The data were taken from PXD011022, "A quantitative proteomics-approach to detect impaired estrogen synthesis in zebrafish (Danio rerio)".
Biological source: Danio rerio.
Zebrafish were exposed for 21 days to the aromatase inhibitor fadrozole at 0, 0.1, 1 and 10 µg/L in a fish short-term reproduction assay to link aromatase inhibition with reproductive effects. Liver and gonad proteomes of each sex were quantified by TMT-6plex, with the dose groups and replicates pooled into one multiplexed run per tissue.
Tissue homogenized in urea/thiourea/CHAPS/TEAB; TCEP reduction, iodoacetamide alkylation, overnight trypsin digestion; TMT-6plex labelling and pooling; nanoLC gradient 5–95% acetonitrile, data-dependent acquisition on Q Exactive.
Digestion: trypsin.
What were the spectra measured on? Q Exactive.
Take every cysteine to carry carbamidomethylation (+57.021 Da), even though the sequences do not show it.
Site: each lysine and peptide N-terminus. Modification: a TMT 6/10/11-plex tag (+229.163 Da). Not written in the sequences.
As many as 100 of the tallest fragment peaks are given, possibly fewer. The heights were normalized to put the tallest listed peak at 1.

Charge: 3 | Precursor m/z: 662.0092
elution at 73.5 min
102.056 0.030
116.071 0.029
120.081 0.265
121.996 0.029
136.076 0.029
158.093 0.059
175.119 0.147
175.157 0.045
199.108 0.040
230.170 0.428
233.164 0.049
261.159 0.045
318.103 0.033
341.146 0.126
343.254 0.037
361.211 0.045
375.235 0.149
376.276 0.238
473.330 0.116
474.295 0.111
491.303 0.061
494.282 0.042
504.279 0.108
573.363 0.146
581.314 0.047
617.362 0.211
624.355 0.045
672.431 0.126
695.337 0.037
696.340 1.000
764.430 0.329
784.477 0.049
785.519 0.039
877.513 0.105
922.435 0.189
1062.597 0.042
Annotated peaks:
y1 +R: 175.119
y3 +SI: 375.235
y4 +E: 504.279
y5 +L: 617.362
y6 +F: 764.430
y7 +L: 877.513
y9 +NA: 1062.597
b2 +TY: 494.282
b3 +S: 581.314
b4 +D: 696.340
b6 +PE: 922.435
y1-NH3: 158.093
internal-LF-CO: 233.164
internal-LF: 261.159
internal-PEN: 341.146
imm E: 102.056
imm F: 120.081
imm Y: 136.076
cleaved tag: 230.170
First choice: TYSDPENALFLESIR (almost certain, 99%)
Mods: only the fixed ones | Elemental formula: C86[13C]4H139N20[15N]O29 | Monoisotopic mass: 1983.0152 Da | Intensity explained: 73% | Bond coverage: 10 of 14 | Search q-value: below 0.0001 | Protein: NSFL1 cofactor p47 (nsfl1c, Q5U3U1)